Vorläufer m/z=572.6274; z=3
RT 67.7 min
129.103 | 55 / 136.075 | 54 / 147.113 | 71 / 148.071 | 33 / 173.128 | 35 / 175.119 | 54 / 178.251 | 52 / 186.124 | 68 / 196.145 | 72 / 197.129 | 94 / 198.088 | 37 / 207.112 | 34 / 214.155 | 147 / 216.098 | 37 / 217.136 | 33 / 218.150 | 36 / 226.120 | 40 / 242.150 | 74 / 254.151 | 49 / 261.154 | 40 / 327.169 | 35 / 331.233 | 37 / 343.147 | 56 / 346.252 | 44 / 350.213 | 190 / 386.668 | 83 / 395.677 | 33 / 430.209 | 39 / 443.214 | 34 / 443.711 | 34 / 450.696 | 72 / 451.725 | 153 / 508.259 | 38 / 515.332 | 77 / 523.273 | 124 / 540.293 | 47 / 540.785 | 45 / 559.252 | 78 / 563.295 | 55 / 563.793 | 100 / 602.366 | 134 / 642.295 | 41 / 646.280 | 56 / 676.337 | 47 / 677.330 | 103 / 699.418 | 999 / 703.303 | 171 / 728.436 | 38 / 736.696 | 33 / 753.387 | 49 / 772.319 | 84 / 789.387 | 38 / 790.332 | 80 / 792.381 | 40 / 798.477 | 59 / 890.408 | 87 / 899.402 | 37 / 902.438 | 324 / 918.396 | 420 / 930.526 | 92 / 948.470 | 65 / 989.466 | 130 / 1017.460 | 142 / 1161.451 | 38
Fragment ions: 699.418 = y6, 918.396 = b9, 350.213 = y6++, 703.303 = b7, 1017.460 = b10, 602.366 = y5, 989.466 = a10, 197.129 = int. VP, 772.319 = b8-H2O, 386.668 = b8-H2O++, 790.332 = b8, 559.252 = b5, 515.332 = y4, 450.696 = b9-H2O++, 798.477 = y7, 343.147 = b7-H2O++, 646.280 = b6, 175.119 = y1, 430.209 = b4, 216.098 = int. SQ, 198.088 = int. SQ-H2O, 395.677 = b8++
Proposed peptides:
* RGTDESGSQVPSILNR (99%)
Modified residues: none
Monoisotopic mass: 1714.8598 Da
Error: +0.3 ppm
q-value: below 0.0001
Species: Caenorhabditis elegans
Measured neutral mass: 1714.860 Da

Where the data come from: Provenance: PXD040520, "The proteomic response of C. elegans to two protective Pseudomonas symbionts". Sample organism: Caenorhabditis elegans. Enzyme used for proteolysis: trypsin. The fragmentation method was HCD, and the measurements were made on Orbitrap Fusion Lumos.